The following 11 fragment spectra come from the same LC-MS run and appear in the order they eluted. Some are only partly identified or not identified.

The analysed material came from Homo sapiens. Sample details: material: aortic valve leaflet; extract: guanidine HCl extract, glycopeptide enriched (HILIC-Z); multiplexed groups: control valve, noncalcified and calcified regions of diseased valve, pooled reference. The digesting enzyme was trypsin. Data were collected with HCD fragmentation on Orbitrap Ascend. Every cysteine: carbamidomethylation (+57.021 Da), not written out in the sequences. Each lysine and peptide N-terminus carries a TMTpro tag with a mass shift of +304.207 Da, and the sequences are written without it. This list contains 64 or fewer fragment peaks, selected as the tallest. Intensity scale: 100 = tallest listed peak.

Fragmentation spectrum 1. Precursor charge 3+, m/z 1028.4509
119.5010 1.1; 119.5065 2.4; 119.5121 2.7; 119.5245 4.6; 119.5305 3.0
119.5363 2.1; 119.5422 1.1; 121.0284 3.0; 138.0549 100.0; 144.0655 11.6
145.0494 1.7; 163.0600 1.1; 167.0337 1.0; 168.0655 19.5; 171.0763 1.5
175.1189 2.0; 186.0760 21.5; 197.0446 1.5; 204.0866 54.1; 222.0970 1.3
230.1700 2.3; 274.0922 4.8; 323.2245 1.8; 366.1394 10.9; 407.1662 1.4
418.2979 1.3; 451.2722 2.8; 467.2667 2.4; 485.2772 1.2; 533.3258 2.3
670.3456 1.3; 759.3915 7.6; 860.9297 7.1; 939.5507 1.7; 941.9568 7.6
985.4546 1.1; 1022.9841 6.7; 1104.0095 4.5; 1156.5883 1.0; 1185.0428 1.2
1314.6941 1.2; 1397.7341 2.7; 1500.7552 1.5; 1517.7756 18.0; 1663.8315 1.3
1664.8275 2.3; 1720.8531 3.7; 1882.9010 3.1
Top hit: LDGSTN[Glycan:HexNAc4Hex5Fuc1]FTR (fairly confident, 90%)
Modifications: an N-glycan of composition HexNAc4Hex5Fuc1 on N6; Share of listed intensity explained: 84%; From protein: Fibroleukin (FGL2, Q14314); Observed mass: 3082.331 Da
Ions assigned: {"138.0549": "HexNAc fragment", "144.0655": "HexNAc fragment", "168.0655": "HexNAc-2H2O", "175.1189": "y_1", "186.0760": "HexNAc-H2O", "204.0866": "HexNAc", "366.1394": "HexHexNAc", "418.2979": "b_1", "533.3258": "b_2", "759.3915": "Y1 2+", "860.9297": "Y2 2+", "941.9568": "Y3 2+", "1022.9841": "Y4 2+", "1104.0095": "Y5 2+", "1314.6941": "Y0", "1517.7756": "Y1", "1663.8315": "Y1+Fuc", "1664.8275": "Y1+Fuc 13C", "1720.8531": "Y2", "1882.9010": "Y3"}

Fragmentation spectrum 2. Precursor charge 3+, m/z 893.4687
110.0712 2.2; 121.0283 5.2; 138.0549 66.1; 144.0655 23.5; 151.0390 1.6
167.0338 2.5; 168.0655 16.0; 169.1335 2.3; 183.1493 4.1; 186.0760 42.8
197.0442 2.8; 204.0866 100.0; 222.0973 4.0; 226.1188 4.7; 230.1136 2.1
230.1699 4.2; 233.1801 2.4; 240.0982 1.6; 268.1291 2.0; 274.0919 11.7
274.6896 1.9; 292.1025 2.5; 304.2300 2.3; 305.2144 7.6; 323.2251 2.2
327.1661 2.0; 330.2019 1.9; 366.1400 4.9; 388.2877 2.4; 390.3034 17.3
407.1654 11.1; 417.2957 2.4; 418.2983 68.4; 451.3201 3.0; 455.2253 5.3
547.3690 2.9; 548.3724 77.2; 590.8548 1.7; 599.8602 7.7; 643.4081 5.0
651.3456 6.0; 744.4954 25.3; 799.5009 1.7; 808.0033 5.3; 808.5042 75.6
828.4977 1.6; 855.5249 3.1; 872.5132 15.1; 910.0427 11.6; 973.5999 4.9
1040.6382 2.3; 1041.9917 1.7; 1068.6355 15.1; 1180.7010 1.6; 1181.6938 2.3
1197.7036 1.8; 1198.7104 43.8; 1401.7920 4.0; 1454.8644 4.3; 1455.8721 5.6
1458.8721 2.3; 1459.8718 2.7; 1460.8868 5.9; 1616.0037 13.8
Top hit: IPQT[Glycan:O-HexNAc3Hex1NeuAc1]QPVPK (fairly confident, 90%)
Modifications: O-linked sugar of composition HexNAc3Hex1NeuAc1 on T4; Share of listed intensity explained: 88%; From protein: Target of Nesh-SH3 (ABI3BP, Q7Z7G0); Observed mass: 2677.384 Da
Ions assigned: {"138.0549": "HexNAc fragment", "144.0655": "HexNAc fragment", "168.0655": "HexNAc-2H2O", "186.0760": "HexNAc-H2O", "204.0866": "HexNAc", "226.1188": "int. PQ", "230.1136": "int. QT", "274.0919": "NeuAc-H2O", "274.6896": "y_2 2+", "292.1025": "NeuAc", "305.2144": "cleaved tag", "327.1661": "int. PQT", "366.1400": "HexHexNAc", "390.3034": "a_1", "418.2983": "b_1", "451.3201": "y_1", "455.2253": "int. PQTQ", "548.3724": "y_2", "590.8548": "y_8-H2O 2+", "599.8602": "y_8 2+", "643.4081": "b_3", "651.3456": "int. PQTQPV", "744.4954": "y_4", "808.5042": "Y0 2+", "855.5249": "y_5-NH3", "872.5132": "b_5", "910.0427": "Y1 2+", "973.5999": "y_6", "1040.6382": "a_7", "1068.6355": "b_7", "1180.7010": "y_8-H2O", "1181.6938": "y_8-NH3", "1198.7104": "y_8", "1616.0037": "Y0"}

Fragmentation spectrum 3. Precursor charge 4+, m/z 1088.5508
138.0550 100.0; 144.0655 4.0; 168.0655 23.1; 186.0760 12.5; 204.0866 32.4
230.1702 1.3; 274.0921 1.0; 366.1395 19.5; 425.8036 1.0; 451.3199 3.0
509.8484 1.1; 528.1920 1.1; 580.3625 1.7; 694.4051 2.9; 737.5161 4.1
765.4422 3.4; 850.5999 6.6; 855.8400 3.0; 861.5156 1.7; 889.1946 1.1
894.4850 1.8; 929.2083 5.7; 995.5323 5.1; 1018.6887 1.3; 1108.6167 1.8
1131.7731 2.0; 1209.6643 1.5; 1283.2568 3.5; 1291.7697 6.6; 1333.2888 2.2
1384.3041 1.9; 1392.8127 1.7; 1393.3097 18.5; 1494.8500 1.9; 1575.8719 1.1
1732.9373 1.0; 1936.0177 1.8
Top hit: KIPAINQTITEANEK with an N-glycan of about 1769 Da, composition not settled (fairly confident, 90%)
Observed mass: 4350.174 Da
Ions assigned: {"138.0550": "HexNAc fragment", "144.0655": "HexNAc fragment", "168.0655": "HexNAc-2H2O", "186.0760": "HexNAc-H2O", "204.0866": "HexNAc", "366.1395": "HexHexNAc", "425.8036": "b_2 2+", "451.3199": "y_1", "509.8484": "b_4 2+", "528.1920": "Hex2HexNAc", "580.3625": "y_2", "694.4051": "y_3", "737.5161": "b_1", "765.4422": "y_4", "850.5999": "b_2", "861.5156": "Y0 3+", "894.4850": "y_5", "929.2083": "Y1 3+", "995.5323": "y_6", "1018.6887": "b_4", "1108.6167": "y_7", "1131.7731": "b_5", "1209.6643": "y_8", "1291.7697": "Y0 2+", "1393.3097": "Y1 2+", "1494.8500": "Y2 2+", "1575.8719": "Y3 2+", "1732.9373": "y_13"}

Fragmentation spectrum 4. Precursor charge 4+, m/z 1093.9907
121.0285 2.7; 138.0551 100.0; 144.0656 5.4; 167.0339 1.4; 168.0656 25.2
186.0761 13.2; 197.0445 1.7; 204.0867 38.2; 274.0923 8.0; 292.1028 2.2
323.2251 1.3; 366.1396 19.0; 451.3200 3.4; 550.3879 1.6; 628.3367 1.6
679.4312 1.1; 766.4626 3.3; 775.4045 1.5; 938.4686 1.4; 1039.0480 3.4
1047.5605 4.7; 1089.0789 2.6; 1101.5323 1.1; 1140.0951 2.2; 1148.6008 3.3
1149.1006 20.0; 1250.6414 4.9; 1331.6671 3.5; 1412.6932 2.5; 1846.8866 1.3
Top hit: EGHFYYN[Glycan:HexNAc5Hex6NeuAc1]ISEVK (fairly confident, 90%)
Modifications: an N-glycan of composition HexNAc5Hex6NeuAc1 on N7; Share of listed intensity explained: 93%; From protein: Phospholipid transfer protein (PLTP, P55058); Observed mass: 4371.934 Da
Ions assigned: {"138.0551": "HexNAc fragment", "144.0656": "HexNAc fragment", "168.0656": "HexNAc-2H2O", "186.0761": "HexNAc-H2O", "204.0867": "HexNAc", "274.0923": "NeuAc-H2O", "292.1028": "NeuAc", "366.1396": "HexHexNAc", "451.3200": "y_1", "550.3879": "y_2", "628.3367": "b_3", "679.4312": "y_3", "766.4626": "y_4", "775.4045": "b_4", "938.4686": "b_5", "1047.5605": "Y0 2+", "1101.5323": "b_6", "1149.1006": "Y1 2+", "1250.6414": "Y2 2+", "1331.6671": "Y3 2+", "1412.6932": "Y4 2+"}

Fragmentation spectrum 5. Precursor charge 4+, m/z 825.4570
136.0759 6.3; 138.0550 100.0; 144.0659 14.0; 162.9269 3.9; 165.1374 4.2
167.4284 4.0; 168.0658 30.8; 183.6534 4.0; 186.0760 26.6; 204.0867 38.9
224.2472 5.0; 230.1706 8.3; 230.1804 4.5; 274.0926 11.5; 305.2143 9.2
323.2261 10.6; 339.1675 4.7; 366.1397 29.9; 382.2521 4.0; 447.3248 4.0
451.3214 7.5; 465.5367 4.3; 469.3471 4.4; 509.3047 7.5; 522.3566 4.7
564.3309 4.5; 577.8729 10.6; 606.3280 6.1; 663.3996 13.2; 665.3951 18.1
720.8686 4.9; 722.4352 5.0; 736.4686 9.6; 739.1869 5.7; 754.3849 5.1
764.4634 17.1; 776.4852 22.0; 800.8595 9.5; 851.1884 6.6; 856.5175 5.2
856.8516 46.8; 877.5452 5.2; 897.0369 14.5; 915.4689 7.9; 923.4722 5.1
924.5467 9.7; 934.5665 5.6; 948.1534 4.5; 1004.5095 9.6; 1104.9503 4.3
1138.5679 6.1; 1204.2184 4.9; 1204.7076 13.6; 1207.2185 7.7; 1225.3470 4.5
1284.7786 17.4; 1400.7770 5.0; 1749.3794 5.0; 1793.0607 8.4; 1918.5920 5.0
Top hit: SATVIPEIEGIKAEAK with O-linked sugar of composition HexNAc2Hex2 (+730.264 Da); the site is not settled (fairly confident, 90%)
Observed mass: 3297.799 Da
Ions assigned: {"138.0550": "HexNAc fragment", "144.0659": "HexNAc fragment", "168.0658": "HexNAc-2H2O", "186.0760": "HexNAc-H2O", "204.0867": "HexNAc", "305.2143": "cleaved tag", "366.1397": "HexHexNAc", "451.3214": "y_1", "522.3566": "y_2", "564.3309": "b_3", "577.8729": "y_5 2+", "663.3996": "b_4", "722.4352": "y_4", "776.4852": "b_5", "856.8516": "Y0 3+", "897.0369": "y_11 2+", "924.5467": "Y1 3+", "1284.7786": "Y0 2+", "1793.0607": "y_11"}

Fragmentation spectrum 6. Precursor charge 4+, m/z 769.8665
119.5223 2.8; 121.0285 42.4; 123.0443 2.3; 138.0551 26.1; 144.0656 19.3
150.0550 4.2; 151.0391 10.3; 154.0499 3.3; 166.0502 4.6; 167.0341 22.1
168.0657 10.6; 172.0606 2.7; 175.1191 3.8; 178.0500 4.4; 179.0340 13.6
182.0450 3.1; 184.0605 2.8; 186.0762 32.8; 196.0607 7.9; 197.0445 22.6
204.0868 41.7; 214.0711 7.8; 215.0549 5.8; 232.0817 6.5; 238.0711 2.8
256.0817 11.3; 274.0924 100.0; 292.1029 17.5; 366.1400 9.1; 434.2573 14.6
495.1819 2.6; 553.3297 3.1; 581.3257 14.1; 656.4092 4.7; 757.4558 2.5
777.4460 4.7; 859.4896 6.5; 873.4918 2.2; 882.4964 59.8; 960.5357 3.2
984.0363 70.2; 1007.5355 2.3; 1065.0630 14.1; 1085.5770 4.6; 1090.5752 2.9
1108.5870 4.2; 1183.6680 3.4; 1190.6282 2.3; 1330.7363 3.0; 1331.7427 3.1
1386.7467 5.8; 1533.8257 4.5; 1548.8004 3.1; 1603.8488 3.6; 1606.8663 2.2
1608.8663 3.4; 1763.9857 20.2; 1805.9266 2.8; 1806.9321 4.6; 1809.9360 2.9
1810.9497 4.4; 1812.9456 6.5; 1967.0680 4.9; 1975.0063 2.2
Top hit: EFPVTETPLVTAR and O-linked sugar of composition HexNAc2Hex2NeuAc2 (+1312.455 Da), position not fixed by the fragments (fairly confident, 90%)
Observed mass: 3075.437 Da
Ions assigned: {"138.0551": "HexNAc fragment", "144.0656": "HexNAc fragment", "168.0657": "HexNAc-2H2O", "175.1191": "y_1", "186.0762": "HexNAc-H2O", "204.0868": "HexNAc", "274.0924": "NeuAc-H2O", "292.1029": "NeuAc", "366.1400": "HexHexNAc", "434.2573": "b_1", "553.3297": "a_2", "581.3257": "b_2", "656.4092": "y_6", "757.4558": "y_7", "777.4460": "b_4", "882.4964": "Y0 2+", "984.0363": "Y1 2+", "1007.5355": "b_6", "1090.5752": "b_7-H2O", "1108.5870": "b_7", "1183.6680": "y_11", "1330.7363": "y_12", "1331.7427": "y_12 13C", "1763.9857": "Y0", "1967.0680": "Y1"}

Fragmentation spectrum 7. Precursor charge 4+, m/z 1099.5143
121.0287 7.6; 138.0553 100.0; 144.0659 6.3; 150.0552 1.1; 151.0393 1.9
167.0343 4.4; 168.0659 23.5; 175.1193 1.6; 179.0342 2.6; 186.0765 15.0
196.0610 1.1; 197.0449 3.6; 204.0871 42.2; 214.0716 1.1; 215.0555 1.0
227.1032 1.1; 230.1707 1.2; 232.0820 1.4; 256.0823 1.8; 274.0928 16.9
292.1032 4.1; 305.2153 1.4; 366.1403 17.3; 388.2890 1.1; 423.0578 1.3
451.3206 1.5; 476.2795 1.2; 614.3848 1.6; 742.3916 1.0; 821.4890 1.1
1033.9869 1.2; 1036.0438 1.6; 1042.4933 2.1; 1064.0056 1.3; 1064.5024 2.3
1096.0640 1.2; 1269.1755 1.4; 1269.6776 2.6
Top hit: no confident match
Observed mass: 4394.028 Da

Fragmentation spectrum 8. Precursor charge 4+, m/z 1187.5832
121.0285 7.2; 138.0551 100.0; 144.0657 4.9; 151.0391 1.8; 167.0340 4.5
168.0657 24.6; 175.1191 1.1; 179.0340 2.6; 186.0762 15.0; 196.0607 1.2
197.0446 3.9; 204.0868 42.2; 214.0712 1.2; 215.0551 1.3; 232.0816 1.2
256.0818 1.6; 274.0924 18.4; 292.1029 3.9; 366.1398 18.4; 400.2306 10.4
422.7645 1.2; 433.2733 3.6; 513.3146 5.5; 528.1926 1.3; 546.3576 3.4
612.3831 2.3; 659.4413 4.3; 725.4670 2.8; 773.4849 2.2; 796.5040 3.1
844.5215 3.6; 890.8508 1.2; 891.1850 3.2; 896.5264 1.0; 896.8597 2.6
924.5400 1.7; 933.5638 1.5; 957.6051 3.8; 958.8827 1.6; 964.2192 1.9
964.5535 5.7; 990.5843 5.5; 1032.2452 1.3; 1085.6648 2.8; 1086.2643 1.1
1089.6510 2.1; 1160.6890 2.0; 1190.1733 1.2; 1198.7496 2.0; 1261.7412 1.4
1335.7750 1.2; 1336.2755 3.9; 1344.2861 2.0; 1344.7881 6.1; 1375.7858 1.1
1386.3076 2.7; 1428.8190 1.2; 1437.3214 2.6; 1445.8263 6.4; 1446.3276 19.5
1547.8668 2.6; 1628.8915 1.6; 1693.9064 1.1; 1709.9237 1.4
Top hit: QLINALQINNTAVGHALVLPAGR plus an N-glycan near 2060 Da; its composition is open (fairly confident, 90%)
Observed mass: 4746.304 Da
Ions assigned: {"138.0551": "HexNAc fragment", "144.0657": "HexNAc fragment", "168.0657": "HexNAc-2H2O", "175.1191": "y_1", "186.0762": "HexNAc-H2O", "204.0868": "HexNAc", "274.0924": "NeuAc-H2O", "292.1029": "NeuAc", "366.1398": "HexHexNAc", "400.2306": "y_4", "433.2733": "b_1", "513.3146": "y_5", "528.1926": "Hex2HexNAc", "546.3576": "b_2", "612.3831": "y_6", "659.4413": "b_3", "725.4670": "y_7", "773.4849": "b_4", "796.5040": "y_8", "844.5215": "b_5", "896.5264": "Y0 3+", "896.8597": "Y0 3+ 13C", "933.5638": "y_9", "957.6051": "b_6", "964.2192": "Y1 3+", "964.5535": "Y1 3+ 13C", "990.5843": "y_10", "1085.6648": "b_7", "1089.6510": "y_11", "1160.6890": "y_12", "1198.7496": "b_8", "1261.7412": "y_13", "1344.2861": "Y0 2+", "1344.7881": "Y0 2+ 13C", "1375.7858": "y_14", "1445.8263": "Y1 2+", "1446.3276": "Y1 2+ 13C"}

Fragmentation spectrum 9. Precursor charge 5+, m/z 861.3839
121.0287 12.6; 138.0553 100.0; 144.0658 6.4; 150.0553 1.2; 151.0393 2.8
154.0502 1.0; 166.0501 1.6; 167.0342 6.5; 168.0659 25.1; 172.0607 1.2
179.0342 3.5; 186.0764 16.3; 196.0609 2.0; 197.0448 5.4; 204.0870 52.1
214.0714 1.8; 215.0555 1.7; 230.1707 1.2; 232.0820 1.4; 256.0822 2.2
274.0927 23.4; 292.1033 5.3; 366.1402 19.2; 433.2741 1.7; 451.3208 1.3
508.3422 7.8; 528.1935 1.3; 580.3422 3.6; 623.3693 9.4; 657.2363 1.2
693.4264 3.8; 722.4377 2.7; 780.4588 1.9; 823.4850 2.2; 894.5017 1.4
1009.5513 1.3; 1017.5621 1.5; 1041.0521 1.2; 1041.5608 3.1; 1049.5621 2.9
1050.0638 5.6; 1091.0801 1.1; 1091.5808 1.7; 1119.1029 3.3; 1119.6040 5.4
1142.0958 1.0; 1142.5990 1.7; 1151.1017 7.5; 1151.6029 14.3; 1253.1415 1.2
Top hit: GAFISN[Glycan:HexNAc4Hex5NeuAc2]FSM[Oxidation]TVDGK (fairly confident, 90%)
Modifications: an N-glycan of composition HexNAc4Hex5NeuAc2 on N6 and oxidation on M9; Share of listed intensity explained: 83%; From protein: Inter-alpha-trypsin inhibitor heavy chain H2 (ITIH2, P19823); Observed mass: 4301.883 Da
Ions assigned: {"138.0553": "HexNAc fragment", "144.0658": "HexNAc fragment", "168.0659": "HexNAc-2H2O", "186.0764": "HexNAc-H2O", "204.0870": "HexNAc", "274.0927": "NeuAc-H2O", "292.1033": "NeuAc", "366.1402": "HexHexNAc", "433.2741": "b_2", "451.3208": "y_1", "508.3422": "y_2", "528.1935": "Hex2HexNAc", "580.3422": "b_3", "623.3693": "y_3", "657.2363": "HexHexNAcNeuAc", "693.4264": "b_4", "722.4377": "y_4", "780.4588": "b_5", "823.4850": "y_5", "894.5017": "b_6", "1041.5608": "b_7", "1049.5621": "Y0 2+", "1050.0638": "Y0 2+ 13C", "1151.1017": "Y1 2+", "1151.6029": "Y1 2+ 13C"}

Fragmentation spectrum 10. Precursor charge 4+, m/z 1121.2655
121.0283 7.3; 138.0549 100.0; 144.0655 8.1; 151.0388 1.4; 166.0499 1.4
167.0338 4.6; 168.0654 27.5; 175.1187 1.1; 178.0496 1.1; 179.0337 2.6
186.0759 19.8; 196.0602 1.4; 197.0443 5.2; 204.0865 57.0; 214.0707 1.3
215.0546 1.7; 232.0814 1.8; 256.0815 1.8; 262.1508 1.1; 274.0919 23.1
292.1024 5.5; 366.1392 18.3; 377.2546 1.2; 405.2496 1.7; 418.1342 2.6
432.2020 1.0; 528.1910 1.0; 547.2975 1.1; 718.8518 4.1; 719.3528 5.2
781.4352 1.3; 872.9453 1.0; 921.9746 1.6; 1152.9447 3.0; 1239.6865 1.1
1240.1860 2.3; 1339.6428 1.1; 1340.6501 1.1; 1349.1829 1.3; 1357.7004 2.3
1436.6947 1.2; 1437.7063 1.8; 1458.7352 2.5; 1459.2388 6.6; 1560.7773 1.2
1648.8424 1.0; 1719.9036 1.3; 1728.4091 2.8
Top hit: no confident match
Observed mass: 4481.033 Da

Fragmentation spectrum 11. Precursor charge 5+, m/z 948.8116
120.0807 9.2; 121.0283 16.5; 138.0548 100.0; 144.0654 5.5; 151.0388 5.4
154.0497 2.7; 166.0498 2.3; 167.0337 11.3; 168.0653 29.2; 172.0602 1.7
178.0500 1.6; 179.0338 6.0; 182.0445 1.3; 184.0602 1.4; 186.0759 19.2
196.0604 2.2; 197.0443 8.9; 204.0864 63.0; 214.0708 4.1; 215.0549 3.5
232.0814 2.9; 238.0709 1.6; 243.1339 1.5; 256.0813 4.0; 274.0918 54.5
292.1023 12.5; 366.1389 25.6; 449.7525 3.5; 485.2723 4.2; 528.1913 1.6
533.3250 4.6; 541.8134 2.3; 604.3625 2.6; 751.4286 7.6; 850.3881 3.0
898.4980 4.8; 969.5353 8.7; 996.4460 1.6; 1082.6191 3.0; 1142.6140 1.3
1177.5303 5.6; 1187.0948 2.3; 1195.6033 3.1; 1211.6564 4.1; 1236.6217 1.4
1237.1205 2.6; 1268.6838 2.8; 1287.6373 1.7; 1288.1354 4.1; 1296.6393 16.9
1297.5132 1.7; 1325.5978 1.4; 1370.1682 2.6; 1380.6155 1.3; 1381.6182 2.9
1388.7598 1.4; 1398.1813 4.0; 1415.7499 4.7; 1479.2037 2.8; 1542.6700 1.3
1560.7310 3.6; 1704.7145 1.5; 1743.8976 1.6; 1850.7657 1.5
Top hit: LDAFFALEGFPTEPN[Glycan:HexNAc4Hex5Fuc1NeuAc2]SSSR (fairly confident, 90%)
Modifications: an N-glycan of composition HexNAc4Hex5Fuc1NeuAc2 on N15; Share of listed intensity explained: 74%; From protein: Extracellular superoxide dismutase [Cu-Zn] (SOD3, P08294); Observed mass: 4739.022 Da
Ions assigned: {"120.0807": "immonium F", "138.0548": "HexNAc fragment", "144.0654": "HexNAc fragment", "168.0653": "HexNAc-2H2O", "186.0759": "HexNAc-H2O", "204.0864": "HexNAc", "243.1339": "int. LE", "274.0918": "NeuAc-H2O", "292.1023": "NeuAc", "366.1389": "HexHexNAc", "528.1913": "Hex2HexNAc", "533.3250": "b_2", "604.3625": "b_3", "751.4286": "b_4", "898.4980": "b_5", "969.5353": "b_6", "1082.6191": "b_7", "1211.6564": "b_8", "1268.6838": "b_9", "1296.6393": "Y1 2+", "1398.1813": "Y2 2+", "1415.7499": "b_10", "1479.2037": "Y3 2+"}